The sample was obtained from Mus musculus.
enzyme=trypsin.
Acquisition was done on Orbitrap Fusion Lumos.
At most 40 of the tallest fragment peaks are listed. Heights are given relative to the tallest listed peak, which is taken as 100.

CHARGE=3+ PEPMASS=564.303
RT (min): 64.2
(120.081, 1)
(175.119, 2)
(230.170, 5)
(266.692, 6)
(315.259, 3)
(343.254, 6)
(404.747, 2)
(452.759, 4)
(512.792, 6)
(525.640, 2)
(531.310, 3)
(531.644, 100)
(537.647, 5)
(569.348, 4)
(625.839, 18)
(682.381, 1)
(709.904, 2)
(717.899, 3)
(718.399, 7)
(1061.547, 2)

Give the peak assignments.
175.119  y1
266.692  y2 2+
404.747  y4 2+
343.254  b1
569.348  b3
512.792  y6-H3PO4 2+
625.839  y8-H3PO4 2+
1061.547  b7-H3PO4
709.904  b8-H3PO4 2+
315.259  a1
531.644  prec-H3PO4 3+
120.081  immonium F
230.170  whole tag

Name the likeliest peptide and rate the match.
(tmt)-LPEFS(ph)FEK(tmt)R, high, 99%

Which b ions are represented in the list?
b1 and b3.